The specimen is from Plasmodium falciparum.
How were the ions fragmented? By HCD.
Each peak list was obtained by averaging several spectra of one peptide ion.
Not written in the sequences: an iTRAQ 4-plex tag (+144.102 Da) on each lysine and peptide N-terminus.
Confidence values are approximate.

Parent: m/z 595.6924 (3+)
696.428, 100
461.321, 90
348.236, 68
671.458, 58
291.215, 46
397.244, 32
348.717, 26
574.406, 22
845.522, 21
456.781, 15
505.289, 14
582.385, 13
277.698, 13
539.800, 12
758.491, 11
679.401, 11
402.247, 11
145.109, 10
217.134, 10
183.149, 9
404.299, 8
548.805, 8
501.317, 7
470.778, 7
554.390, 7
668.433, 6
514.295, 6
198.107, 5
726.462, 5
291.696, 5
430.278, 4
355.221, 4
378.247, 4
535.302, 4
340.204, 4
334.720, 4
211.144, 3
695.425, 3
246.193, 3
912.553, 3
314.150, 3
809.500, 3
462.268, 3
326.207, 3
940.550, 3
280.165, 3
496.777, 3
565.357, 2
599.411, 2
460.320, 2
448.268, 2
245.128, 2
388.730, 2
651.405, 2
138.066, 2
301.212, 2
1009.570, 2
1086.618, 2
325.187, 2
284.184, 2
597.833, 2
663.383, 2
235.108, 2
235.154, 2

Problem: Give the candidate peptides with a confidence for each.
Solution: RAPLNPFSSPILGK
Probability: 0.99
Close rivals: none found

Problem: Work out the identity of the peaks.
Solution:
145.109  whole tag
183.149  PL-CO internal
211.144  PL internal
217.134  PF-CO internal
235.108  FS internal
235.154  b3^2+
245.128  PF internal
291.215  y1
291.696  b4^2+
301.212  b1
325.187  PLN internal
340.204  b5-NH3^2+
348.236  y2
348.717  b5^2+
355.221  b2-NH3
388.730  b6-NH3^2+
397.244  b6^2+
461.321  y3
462.268  b7-NH3^2+
470.778  b7^2+
505.289  b8-H2O^2+
514.295  b8^2+
548.805  b9-H2O^2+
554.390  a4
565.357  b4-NH3
574.406  y4
582.385  b4
668.433  a5
671.458  y5
679.401  b5-NH3
696.428  b5
758.491  y6
845.522  y7
912.553  a7
940.550  b7
1009.570  b8-H2O

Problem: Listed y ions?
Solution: y1, y2, y3, y4, y5, y6 and y7.

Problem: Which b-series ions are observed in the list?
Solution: b1, b3, b4, b5, b6, b7 and b8.

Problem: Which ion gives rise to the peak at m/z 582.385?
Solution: The ion b4 accounts for m/z 582.385: the first 4 residues (RAPL), charge 1+.